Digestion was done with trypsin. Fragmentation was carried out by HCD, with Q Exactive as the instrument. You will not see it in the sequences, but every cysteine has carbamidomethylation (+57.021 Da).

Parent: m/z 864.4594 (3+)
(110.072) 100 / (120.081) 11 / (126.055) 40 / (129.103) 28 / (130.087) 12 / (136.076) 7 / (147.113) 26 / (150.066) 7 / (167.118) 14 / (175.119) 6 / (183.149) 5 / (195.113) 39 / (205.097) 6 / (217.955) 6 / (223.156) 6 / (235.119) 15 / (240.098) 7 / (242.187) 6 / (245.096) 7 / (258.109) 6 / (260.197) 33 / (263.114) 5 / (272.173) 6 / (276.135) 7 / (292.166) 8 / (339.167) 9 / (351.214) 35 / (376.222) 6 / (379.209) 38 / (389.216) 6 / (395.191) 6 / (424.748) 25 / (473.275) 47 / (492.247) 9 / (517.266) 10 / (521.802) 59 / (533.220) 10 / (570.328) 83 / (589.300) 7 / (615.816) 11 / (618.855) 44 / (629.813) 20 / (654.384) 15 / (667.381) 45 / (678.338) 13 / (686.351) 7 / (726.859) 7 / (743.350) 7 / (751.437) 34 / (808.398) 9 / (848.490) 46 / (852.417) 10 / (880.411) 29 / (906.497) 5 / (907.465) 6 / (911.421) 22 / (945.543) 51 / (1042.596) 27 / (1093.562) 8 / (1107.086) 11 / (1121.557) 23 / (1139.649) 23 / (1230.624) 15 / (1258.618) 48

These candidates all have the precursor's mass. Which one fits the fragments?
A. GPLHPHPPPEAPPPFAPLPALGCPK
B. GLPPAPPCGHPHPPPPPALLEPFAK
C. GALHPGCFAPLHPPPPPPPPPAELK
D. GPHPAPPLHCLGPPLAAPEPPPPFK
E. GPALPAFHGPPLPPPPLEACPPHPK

C. How many b and y ions match? 1 for A, 2 for B, 23 for C, 2 for D and 1 for E.

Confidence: 0.99
Fragment matches:
147.113 → y(1)
260.197 → y(2)
654.384 → y(6)
751.437 → y(7)
376.222 → y(7) 2+
848.490 → y(8)
424.748 → y(8) 2+
945.543 → y(9)
473.275 → y(9) 2+
1042.596 → y(10)
521.802 → y(10) 2+
1139.649 → y(11)
570.328 → y(11) 2+
618.855 → y(12) 2+
667.381 → y(13) 2+
1107.086 → y(21) 2+
379.209 → b(4)
911.421 → b(9)
1121.557 → b(11)
1258.618 → b(12)
629.813 → b(12) 2+
678.338 → b(13) 2+
726.859 → b(14) 2+
129.103 → y(1)-H2O
130.087 → y(1)-NH3
242.187 → y(2)-H2O
351.214 → a(4)
1093.562 → a(11)
1230.624 → a(12)
167.118 → internal-PP-CO
195.113 → internal-PP
235.119 → internal-HP
292.166 → internal-PPP
389.216 → internal-PPPP
395.191 → internal-PPAE
492.247 → internal-PPPAE
533.220 → internal-PGCFA
589.300 → internal-PPPPAE
110.072 → H immonium
120.081 → F immonium